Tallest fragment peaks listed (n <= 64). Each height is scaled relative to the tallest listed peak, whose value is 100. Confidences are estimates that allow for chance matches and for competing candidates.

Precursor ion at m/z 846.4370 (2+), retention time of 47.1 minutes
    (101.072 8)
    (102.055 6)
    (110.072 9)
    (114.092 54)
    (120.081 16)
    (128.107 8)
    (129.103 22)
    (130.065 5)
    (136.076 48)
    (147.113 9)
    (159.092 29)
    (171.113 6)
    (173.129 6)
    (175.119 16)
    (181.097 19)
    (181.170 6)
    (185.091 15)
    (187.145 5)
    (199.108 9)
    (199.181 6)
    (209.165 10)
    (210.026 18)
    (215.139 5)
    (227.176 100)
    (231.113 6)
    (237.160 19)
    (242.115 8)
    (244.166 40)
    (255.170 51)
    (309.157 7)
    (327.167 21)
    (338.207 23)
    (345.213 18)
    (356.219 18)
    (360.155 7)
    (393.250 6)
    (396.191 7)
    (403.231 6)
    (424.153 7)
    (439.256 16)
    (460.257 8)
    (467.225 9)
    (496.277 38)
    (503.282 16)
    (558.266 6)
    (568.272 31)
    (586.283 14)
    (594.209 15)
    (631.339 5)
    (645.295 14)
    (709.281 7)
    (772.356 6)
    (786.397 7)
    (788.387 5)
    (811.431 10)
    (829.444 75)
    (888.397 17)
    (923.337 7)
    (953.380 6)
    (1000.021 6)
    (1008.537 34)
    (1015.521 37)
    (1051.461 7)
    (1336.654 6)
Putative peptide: [Acetyl]-VLTTGYWPTQSATPK
Match confidence: high
Precursor mass error: +1.7 ppm; Intensity explained: 67%; Protein: Cullin-3 (CUL3, Q13618); Organism: Homo sapiens
Assigned peaks: {"immonium Q": 101.072, "a1": 114.092, "y1-H2O": 129.103, "immonium Y": 136.076, "y1": 147.113, "immonium W": 159.092, "int(PT-CO)": 171.113, "int(PT-H2O)": 181.097, "int(LT-CO)": 187.145, "int(PT)": 199.108, "int(LT)": 215.139, "a2": 227.176, "b2-H2O": 237.160, "y2": 244.166, "b2": 255.170, "int(PTQ-H2O)": 309.157, "int(PTQ)": 327.167, "b3-H2O": 338.207, "y3": 345.213, "b3": 356.219, "b4-H2O": 439.256, "b5-H2O": 496.277, "y5": 503.282, "int(PTQSAT)": 586.283, "y6": 631.339, "y8-H2O": 811.431, "y8": 829.444, "y9": 1015.521, "y12": 1336.654}

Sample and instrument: Species: Homo sapiens. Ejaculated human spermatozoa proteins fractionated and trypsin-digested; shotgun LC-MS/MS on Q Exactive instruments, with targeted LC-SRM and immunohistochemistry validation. Sample conditions: material: ejaculated spermatozoa. Enzyme: trypsin. Dissociation method: HCD.